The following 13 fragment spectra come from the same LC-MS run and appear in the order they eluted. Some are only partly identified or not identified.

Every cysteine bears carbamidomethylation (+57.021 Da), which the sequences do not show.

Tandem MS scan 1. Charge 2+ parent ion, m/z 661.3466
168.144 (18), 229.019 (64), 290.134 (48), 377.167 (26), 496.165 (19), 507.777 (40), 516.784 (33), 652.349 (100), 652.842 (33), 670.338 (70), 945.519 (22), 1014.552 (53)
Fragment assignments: 290.134 [y3], 377.167 [y4], 670.338 [y7], 652.349 [b5], 945.519 [b8], 516.784 [b9++], 1014.552 [b9-H2O], 507.777 [b9-H2O++], 652.842 [prec-NH3++]
Best match: KTERHPPVSPSS
Conf.: probable, 90%
Elemental formula: C56H92N18O19; Calculated monoisotopic mass: 1320.6786 Da; From protein: Ankyrin-2 (ANK2, Q01484); Order not fixed by the main ion series: K1-H5, P6-V8, P10-S12

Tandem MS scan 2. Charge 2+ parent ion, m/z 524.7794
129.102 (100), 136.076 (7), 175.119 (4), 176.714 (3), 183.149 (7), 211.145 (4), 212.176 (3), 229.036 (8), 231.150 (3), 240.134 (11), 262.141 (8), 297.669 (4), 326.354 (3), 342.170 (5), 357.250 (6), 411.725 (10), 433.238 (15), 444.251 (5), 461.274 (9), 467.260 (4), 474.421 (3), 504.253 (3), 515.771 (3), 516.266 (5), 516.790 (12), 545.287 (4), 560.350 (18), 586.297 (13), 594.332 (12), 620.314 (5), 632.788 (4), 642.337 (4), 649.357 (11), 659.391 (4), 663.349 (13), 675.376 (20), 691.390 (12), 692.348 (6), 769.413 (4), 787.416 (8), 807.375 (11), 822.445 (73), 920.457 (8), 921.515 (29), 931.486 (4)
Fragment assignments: 262.141 [y2], 692.348 [y6], 807.375 [y7], 920.457 [y8], 444.251 [b4], 545.287 [b5], 787.416 [b7], 769.413 [b7-H2O], 515.771 [prec-H2O++], 516.266 [prec-NH3++]
Best match: KLDSTLEKD
Conf.: probable, 90%
Elemental formula: C44H77N11O18; Calculated monoisotopic mass: 1047.5448 Da; From protein: Mitochondrial inner membrane m-AAA protease component AFG3L2 (AFG3L2, Q9Y4W6); Order not fixed by the main ion series: L6-E7, K8-D9
Likely also present: KVFDVTKGR (2+, m/z 525.31): 175.119 [y1], 560.350 [y5], 675.376 [y6], 822.445 [y7], 921.515 [y8]

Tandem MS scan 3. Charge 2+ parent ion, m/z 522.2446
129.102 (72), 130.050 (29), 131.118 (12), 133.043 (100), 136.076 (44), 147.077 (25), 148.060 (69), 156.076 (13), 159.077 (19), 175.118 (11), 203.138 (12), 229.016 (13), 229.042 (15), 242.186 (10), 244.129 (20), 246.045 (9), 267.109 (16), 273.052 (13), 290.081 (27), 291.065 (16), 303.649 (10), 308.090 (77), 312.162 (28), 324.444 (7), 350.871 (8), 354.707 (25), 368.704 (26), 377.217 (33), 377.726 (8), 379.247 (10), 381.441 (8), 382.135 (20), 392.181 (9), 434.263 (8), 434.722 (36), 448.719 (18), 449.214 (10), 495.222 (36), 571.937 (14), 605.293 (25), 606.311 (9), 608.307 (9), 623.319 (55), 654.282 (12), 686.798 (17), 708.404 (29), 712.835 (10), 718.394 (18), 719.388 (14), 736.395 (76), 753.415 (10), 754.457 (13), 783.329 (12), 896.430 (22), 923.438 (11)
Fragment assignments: 148.060 [y1], 308.090 [y2], 242.186 [b2], 379.247 [b3], 623.319 [b5], 312.162 [b5++], 736.395 [b6], 368.704 [b6++], 896.430 [b7], 448.719 [b7++], 130.050 [y1-H2O], 290.081 [y2-H2O], 605.293 [b5-H2O], 303.649 [b5-NH3++], 718.394 [b6-H2O], 708.404 [a6], 382.135 [int(HED)], 495.222 [int(LHED)], 133.043 [immonium C(cam)]
Best match: KLHEDLCE
Conf.: confident, 99%
Elemental formula: C43H70N12O16S; Calculated monoisotopic mass: 1042.4753 Da; From protein: Leucine-rich repeat-containing protein 47 (LRRC47, Q8N1G4); Order not fixed by the main ion series: K1-L2, E4-D5

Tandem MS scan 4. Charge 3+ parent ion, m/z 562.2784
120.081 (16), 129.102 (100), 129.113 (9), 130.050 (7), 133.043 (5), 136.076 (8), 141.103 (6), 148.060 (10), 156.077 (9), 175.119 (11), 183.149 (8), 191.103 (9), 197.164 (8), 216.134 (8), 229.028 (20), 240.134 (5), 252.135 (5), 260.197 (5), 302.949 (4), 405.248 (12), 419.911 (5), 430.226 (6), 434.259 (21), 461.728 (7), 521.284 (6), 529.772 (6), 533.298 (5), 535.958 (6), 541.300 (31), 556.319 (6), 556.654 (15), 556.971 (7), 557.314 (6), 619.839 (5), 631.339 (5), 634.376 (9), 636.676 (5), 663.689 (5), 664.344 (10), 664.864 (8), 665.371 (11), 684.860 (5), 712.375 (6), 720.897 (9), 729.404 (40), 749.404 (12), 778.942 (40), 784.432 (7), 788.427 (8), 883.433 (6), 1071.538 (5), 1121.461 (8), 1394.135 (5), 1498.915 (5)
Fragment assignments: 260.197 [y2], 434.259 [y4], 634.376 [y6], 749.404 [y7], 405.248 [b3], 430.226 [y8-H2O++], 1121.461 [b9-NH3], 133.043 [immonium C(cam)], 136.076 [immonium Y]
Best match: KYICENQDSISSKL
Conf.: probable, 90%
Elemental formula: C71H117N19O26S; Calculated monoisotopic mass: 1683.8138 Da; From protein: Albumin (ALB, P02768); Order not fixed by the main ion series: K1-I3, C4-Q7, S9-I10, K13-L14

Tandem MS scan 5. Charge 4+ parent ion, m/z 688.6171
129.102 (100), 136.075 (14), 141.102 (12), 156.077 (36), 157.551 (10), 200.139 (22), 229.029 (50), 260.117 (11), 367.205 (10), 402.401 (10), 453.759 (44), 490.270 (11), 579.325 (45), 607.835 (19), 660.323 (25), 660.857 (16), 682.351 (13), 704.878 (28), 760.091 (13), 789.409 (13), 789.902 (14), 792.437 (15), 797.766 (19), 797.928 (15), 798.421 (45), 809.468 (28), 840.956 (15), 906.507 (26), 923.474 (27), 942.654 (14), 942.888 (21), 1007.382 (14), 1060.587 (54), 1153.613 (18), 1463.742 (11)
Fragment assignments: 809.468 [y8], 906.507 [y9], 453.759 [y9++], 1060.587 [y11], 579.325 [y12++], 607.835 [y13++], 789.409 [y24+++], 200.139 [b2], 1153.613 [b11], 704.878 [b14++], 923.474 [b19++], 129.102 [y1-H2O], 792.437 [y8-NH3], 660.857 [b13-NH3++]
Best match: KAADRLPNLSSPSAEGPPGPPSGPAPRK
Conf.: probable, 90%
Elemental formula: C119H195N37O38; Calculated monoisotopic mass: 2750.4464 Da; From protein: Target of Myb1 membrane trafficking protein (TOM1, O60784); Order not fixed by the main ion series: K1-A2, A3-D4, R5-S11, P12-A14, P18-G19, P21-K28

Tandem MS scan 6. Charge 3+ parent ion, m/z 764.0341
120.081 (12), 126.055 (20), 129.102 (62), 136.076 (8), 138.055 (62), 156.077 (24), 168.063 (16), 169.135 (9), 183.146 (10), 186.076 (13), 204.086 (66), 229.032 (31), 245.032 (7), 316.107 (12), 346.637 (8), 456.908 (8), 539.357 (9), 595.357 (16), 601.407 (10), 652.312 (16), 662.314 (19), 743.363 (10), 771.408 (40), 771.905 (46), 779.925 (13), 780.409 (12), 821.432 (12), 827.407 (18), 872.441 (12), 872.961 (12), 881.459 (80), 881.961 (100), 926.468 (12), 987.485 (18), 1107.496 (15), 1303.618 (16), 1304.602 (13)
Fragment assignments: 156.077 [y1], 316.107 [y2], 1107.496 [y9], 1303.618 [y11], 652.312 [y11++], 662.314 [b5], 987.485 [b8], 120.081 [immonium F], 136.076 [immonium Y]
Best match: KEQEFPVEPVGEKSNYICH
Conf.: probable, 90%
Elemental formula: C101H152N26O33S; Calculated monoisotopic mass: 2289.0736 Da; From protein: Rho-associated protein kinase 2 (ROCK2, O75116); Order not fixed by the main ion series: K1-F5, P6-E8, P9-V10, G11-I17

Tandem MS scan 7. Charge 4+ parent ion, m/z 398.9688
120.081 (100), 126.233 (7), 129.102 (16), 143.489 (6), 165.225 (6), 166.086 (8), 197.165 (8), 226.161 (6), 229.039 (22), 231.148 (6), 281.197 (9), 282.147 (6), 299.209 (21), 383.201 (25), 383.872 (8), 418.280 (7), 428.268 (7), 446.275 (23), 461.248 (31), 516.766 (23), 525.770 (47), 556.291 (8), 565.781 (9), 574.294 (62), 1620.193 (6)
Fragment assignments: 461.248 [y7++], 525.770 [y8++], 574.294 [y9++], 383.201 [y9+++], 299.209 [b3], 446.275 [b4], 516.766 [y8-H2O++], 565.781 [y9-NH3++], 281.197 [b3-H2O], 428.268 [b4-H2O], 418.280 [a4], 120.081 [immonium F]
Best match: KGLFPENFTRRLD
Conf.: probable, 90%
Elemental formula: C72H113N21O20; Calculated monoisotopic mass: 1591.8471 Da; From protein: Amphiphysin (AMPH, P49418); Order not fixed by the main ion series: K1-L3, N7-D13

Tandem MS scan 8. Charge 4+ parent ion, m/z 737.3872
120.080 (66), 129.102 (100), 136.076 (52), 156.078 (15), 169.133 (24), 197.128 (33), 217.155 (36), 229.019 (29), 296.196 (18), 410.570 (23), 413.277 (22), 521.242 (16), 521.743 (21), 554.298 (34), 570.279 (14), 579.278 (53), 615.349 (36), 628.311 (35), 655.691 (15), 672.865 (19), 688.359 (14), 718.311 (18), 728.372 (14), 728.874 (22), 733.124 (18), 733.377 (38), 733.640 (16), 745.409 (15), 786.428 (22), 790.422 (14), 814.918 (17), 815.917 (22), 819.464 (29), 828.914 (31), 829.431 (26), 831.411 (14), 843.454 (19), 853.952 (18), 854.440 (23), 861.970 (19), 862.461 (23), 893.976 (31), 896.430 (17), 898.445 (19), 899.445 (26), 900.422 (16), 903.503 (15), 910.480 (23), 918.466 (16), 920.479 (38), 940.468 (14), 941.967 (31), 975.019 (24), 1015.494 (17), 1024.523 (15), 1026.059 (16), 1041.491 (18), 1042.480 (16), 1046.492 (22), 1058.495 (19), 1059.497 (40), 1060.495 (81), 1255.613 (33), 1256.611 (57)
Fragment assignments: 745.409 [y6], 554.298 [y9++], 853.952 [y14++], 910.480 [y15++], 975.019 [y16++], 899.445 [b8], 728.372 [b13++], 920.479 [b16++], 129.102 [y1-H2O], 854.440 [b15-NH3++], 1024.523 [b18-NH3++], 733.124 [prec-NH3++++], 728.874 [b13++ isotope], 733.377 [prec-NH3++++ isotope]
Best match: KEIEQEAAVELSQLRDPQHDLDRVK
Conf.: probable, 90%
Elemental formula: C125H208N38O44; Calculated monoisotopic mass: 2945.5207 Da; From protein: Cytochrome b-c1 complex subunit Rieske, mitochondrial (UQCRFS1, P47985); Order not fixed by the main ion series: K1-A8, S12-Q13, L14-D16, P17-H19, D20-K25

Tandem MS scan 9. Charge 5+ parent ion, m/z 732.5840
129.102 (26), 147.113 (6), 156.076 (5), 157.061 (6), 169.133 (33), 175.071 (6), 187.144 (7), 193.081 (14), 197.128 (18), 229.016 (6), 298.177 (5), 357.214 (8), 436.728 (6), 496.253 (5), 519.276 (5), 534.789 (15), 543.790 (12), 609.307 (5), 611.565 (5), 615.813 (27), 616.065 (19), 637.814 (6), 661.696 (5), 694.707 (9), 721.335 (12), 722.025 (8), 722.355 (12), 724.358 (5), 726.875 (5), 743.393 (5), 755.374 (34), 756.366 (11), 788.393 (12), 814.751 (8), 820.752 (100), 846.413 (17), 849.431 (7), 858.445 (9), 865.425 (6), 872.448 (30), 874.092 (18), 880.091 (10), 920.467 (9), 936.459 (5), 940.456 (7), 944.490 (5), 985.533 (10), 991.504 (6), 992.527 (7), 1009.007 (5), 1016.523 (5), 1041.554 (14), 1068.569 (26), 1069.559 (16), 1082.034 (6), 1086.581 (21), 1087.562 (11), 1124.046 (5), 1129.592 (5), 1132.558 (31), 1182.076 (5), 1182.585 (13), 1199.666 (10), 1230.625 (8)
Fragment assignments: 147.113 [y1], 519.276 [y5], 721.335 [y7], 849.431 [y8], 920.467 [y9], 991.504 [y10], 496.253 [y10++], 609.307 [y12++], 637.814 [y13++], 1082.034 [y21++], 1132.558 [y22++], 755.374 [y22+++], 1182.076 [y23++], 788.393 [y23+++], 1230.625 [y24++], 820.752 [y24+++], 858.445 [y25+++], 743.393 [b7], 872.448 [b8], 436.728 [b8++], 985.533 [b9], 1086.581 [b10], 543.790 [b10++], 1199.666 [b11], 129.102 [y1-H2O], 1124.046 [y22-NH3++], 1068.569 [b10-H2O], 1069.559 [b10-NH3], 534.789 [b10-H2O++], 169.133 [int(PV-CO)], 197.128 [int(PV)], 298.177 [int(PVT)], 1182.585 [y23++ isotope]
Best match: KLATQSNEITIPVTFESRAQLGGPEAAKSDETAAK
Conf.: probable, 90%
Elemental formula: C157H260N44O56; Calculated monoisotopic mass: 3657.8850 Da; From protein: Heat shock protein beta-1 (HSPB1, P04792); Order not fixed by the main ion series: K1-N7, F15-G22, P24-E25, S29-D30, E31-A34

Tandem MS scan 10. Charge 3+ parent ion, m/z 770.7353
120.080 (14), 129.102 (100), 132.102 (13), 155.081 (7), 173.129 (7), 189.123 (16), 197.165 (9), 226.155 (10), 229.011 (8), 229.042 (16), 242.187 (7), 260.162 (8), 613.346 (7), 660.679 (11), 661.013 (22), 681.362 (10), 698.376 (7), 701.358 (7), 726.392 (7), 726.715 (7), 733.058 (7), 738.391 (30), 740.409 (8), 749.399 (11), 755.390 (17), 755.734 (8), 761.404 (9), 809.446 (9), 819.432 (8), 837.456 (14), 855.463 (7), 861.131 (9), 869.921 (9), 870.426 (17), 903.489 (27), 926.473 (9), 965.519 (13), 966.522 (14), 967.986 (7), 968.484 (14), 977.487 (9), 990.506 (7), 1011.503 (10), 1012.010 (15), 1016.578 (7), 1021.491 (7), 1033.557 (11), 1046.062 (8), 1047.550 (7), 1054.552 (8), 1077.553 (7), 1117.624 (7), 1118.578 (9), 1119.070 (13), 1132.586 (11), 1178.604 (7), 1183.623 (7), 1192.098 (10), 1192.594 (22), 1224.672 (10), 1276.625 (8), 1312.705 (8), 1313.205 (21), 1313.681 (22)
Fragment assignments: 903.489 [y8], 1016.578 [y9], 1117.624 [y10], 242.187 [b2], 819.432 [b7], 1054.552 [b19++], 1276.625 [b12-H2O]
Best match: KLQSQYASSEATISQLRSELA
Conf.: probable, 90%
Elemental formula: C98H164N28O36; Calculated monoisotopic mass: 2309.1863 Da; From protein: Early endosome antigen 1 (EEA1, Q15075); Order not fixed by the main ion series: K1-L2, Q3-A7, S8-A11, S14-E19, L20-A21

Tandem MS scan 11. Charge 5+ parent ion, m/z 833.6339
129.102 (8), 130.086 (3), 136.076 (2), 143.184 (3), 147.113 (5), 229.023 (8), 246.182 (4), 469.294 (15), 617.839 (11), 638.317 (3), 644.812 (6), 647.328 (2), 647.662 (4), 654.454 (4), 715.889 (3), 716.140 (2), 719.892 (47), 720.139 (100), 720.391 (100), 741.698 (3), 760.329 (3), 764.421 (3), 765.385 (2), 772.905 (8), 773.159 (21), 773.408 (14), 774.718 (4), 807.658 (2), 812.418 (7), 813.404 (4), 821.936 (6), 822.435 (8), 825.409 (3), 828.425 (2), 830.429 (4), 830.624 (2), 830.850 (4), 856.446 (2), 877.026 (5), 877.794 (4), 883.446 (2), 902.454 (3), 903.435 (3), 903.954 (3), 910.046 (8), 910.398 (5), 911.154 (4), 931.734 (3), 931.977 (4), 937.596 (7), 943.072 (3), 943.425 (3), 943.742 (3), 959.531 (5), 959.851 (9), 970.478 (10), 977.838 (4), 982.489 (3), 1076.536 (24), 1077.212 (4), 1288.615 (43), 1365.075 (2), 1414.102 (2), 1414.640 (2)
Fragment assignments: 147.113 [y1], 246.182 [y2], 654.454 [y6], 937.596 [y8], 469.294 [y8++], 617.839 [y10++], 959.531 [y25+++], 1076.536 [b9], 1288.615 [b11], 644.812 [b11++], 129.102 [y1-H2O], 130.086 [y1-NH3], 136.076 [immonium Y]
Best match: KLTADFREDPDPRKVNLGVGAYRTDDCHPWVLPVVK
Conf.: possible, 60%
Could also be: anything else, possible, 40%

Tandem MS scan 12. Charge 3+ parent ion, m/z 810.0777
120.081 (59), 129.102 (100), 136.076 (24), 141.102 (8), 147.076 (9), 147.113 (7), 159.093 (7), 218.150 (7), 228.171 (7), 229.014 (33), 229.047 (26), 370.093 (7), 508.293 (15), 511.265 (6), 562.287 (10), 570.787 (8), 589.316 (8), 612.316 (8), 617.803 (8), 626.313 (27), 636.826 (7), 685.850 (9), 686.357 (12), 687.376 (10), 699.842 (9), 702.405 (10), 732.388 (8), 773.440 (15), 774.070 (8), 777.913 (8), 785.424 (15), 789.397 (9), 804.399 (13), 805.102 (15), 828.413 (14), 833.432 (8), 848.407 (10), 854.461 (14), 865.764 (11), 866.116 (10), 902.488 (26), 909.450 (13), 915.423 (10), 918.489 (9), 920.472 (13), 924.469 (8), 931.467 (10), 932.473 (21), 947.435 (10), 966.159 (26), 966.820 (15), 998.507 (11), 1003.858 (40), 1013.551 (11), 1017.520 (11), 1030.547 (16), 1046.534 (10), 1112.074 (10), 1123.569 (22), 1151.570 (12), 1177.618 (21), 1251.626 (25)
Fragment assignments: 147.113 [y1], 218.150 [y2], 589.316 [y5], 702.405 [y6], 773.440 [y7], 902.488 [y8], 1030.547 [y9], 1177.618 [y10], 1123.569 [b9], 562.287 [b9++], 1251.626 [b10], 626.313 [b10++], 699.842 [b11++], 920.472 [b15++], 129.102 [y1-H2O], 617.803 [b10-NH3++], 804.399 [prec-NH3+++], 120.081 [immonium F]
Best match: KSCRTITFEQFQEALEELAK
Conf.: probable, 90%
Elemental formula: C106H170N28O35S; Calculated monoisotopic mass: 2427.2104 Da; From protein: Tubulin polymerization-promoting protein (TPPP, O94811); Order not fixed by the main ion series: K1-E9, E16-L18

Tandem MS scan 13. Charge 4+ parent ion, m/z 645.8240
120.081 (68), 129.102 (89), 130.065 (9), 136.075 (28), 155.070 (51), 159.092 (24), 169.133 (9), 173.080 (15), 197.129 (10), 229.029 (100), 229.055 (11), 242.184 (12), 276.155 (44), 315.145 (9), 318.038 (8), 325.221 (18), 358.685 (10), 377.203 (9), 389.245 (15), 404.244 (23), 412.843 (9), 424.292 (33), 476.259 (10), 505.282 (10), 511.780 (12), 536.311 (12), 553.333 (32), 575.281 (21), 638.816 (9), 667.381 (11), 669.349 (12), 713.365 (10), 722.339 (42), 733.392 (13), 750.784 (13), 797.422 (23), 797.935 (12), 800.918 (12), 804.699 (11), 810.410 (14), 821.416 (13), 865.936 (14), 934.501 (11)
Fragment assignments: 276.155 [y2], 389.245 [y3], 536.311 [y4], 667.381 [y10++], 797.422 [y12++], 325.221 [b3], 424.292 [b4], 553.333 [b5], 865.936 [b15++], 120.081 [immonium F], 159.092 [immonium W]
Best match: KPVVEM(ox)DGDEMTRIIWQFIKE
Conf.: likely, 80%
Could also be: KPVVEMDGDEM(ox)TRIIWQFIKE, unlikely, 10%
Too few site-determining ions to place the modification firmly.
From protein: Isocitrate dehydrogenase [NADP], mitochondrial (IDH2, P48735)

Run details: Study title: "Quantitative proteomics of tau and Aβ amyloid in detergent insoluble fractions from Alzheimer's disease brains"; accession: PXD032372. The sample is from Homo sapiens. Experimental condition: material: frontal cortex; clinical group: Alzheimer's disease. The protein sample was treated with Lys-N for digestion. Spectra were acquired by HCD fragmentation; the instrument was Orbitrap Eclipse.